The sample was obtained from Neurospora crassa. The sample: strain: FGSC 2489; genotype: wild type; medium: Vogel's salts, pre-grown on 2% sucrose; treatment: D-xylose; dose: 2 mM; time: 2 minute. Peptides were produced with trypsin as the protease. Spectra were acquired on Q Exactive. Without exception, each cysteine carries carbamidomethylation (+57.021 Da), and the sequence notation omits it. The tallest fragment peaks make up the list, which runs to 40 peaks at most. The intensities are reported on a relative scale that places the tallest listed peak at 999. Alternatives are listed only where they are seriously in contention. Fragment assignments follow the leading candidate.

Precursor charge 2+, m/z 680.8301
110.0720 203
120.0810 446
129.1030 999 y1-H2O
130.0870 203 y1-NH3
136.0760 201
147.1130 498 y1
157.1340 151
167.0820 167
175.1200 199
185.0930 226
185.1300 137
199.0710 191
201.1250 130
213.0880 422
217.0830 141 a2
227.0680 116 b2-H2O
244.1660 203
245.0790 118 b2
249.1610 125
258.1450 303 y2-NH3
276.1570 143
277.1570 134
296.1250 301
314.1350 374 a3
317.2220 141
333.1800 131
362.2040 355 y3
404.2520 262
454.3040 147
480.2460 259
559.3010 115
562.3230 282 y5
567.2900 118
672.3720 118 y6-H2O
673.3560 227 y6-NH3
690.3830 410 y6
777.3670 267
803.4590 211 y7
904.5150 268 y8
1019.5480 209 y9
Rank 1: EDPDTIQSLSQK
Confidence in the match: 0.99
Chemical formula: C56H93N15O24 | Theoretical neutral mass: 1359.6518 Da | Mass error: -4.5 ppm | Share of listed intensity explained: 50% | Backbone bonds with an ion: 8 of 11 | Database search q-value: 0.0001 | Protein: Small GTPase RAC (rac-1, Q7RW05) | Protein positions: 127-138 | Precursor neutral mass: 1359.646 Da | Order not shown by the fragments: E1-D2, S8-L9, S10-Q11